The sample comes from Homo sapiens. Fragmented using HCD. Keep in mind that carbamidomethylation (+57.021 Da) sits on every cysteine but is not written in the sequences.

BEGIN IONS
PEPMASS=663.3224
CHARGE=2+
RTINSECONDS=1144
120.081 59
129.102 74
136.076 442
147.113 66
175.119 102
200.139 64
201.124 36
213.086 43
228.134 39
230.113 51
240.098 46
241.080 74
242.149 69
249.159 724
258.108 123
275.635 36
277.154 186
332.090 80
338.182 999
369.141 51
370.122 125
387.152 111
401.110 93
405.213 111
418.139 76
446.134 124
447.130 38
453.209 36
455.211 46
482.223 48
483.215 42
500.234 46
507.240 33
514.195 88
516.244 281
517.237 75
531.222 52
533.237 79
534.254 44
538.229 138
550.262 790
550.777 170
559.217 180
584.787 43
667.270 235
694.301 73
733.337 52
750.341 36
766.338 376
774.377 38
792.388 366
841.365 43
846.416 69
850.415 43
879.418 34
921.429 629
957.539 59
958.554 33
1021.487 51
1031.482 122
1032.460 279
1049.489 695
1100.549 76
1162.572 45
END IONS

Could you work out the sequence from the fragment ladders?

The neutral mass is 1324.630 Da for the 2+ precursor at m/z 663.3224.

Reading from the C-terminal end, the y series starts at water plus a proton (19.018):
y1 175.119: +156.101 = R
y2 338.182: +163.063 = Y
y3 453.209: +115.027 = D
y4 550.262: +97.053 = P
y6 792.388: +242.126 = a mass that would fit E + L/I, or K + N
y7 921.429: +129.041 = E
y8 1049.489: +128.060 = Q
y9 1162.572: +113.083 = L/I
Gap between the last y ion and the whole peptide (MH+): 163.07 = Y

b series (read from the N-terminus; start 1.007, a proton):
b2 277.154: +276.147 = a mass that would fit L/I + Y
b3 405.213: +128.059 = Q
b4 534.254: +129.041 = E

These singly charged ions give only part of the sequence: YLQE<242.126>PDYR. Read L as L or I.

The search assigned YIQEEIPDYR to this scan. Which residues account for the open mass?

Gap 242.126 -> EI (242.127)
Calculated mass 1324.630 Da; observed 1324.630 Da.

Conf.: almost certain
Assigned peaks: immonium Y 136.076, y1 175.119, int(PD) 213.086, int(QE-CO) 230.113, int(QE-H2O) 240.098, int(IQ) 242.149, a2 249.159, int(QE) 258.108, b2 277.154, y2 338.182, int(QEE-H2O) 369.141, int(QEE) 387.152, b3 405.213, y3 453.209, int(EIPD) 455.211, int(IQEE) 500.234, b4-H2O 516.244, y4-NH3 533.237, b4 534.254, y4 550.262, y6-H2O 774.377, y6 792.388, y7 921.429, y8-H2O 1031.482, y8-NH3 1032.460, y8 1049.489, y9 1162.572